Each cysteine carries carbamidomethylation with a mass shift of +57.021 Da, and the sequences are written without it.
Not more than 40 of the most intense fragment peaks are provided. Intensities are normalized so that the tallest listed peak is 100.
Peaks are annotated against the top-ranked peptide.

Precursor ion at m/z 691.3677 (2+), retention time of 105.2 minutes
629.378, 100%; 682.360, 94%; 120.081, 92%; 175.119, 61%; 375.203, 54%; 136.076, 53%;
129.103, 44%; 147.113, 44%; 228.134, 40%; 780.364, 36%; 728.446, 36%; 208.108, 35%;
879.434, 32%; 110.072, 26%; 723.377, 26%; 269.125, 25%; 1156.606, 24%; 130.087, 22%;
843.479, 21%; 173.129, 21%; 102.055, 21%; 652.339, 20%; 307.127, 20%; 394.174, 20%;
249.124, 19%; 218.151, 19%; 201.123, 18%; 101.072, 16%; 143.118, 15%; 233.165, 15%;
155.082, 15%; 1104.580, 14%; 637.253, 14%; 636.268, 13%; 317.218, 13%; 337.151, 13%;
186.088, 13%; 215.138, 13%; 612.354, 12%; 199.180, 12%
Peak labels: 175.119 y1 | 629.378 y5 | 728.446 y6 | 843.479 y7 | 1156.606 y11 | 612.354 y5-NH3 | 208.108 b2-H2O | 337.151 b4-NH3 | 394.174 b5-NH3 | 637.253 b7-NH3 | 101.072 a1 | 682.360 p-H2O++ | 186.088 internal-GQ | 120.081 imm. F
Sequence: QPAGGQDVPPFLR
Certainty: 0.90
Lower-ranked matches: none found
Mods: none
Chemical formula: C62H96N18O18
Calculated mass: 1380.7150 Da
Explained intensity: 46%
Source protein: SXP/RAL-2 family protein Ani s 5-like cation-binding domain-containing protein (srlf-1, Q17698)
Position in protein: 20-32
Species: Caenorhabditis elegans
Specificity: one end was not made by the enzyme

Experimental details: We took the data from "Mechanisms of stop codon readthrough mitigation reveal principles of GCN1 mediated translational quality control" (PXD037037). Species in the dataset: Caenorhabditis elegans and Homo sapiens. enzyme=trypsin. Fragmentation by HCD; spectra measured on Q Exactive HF.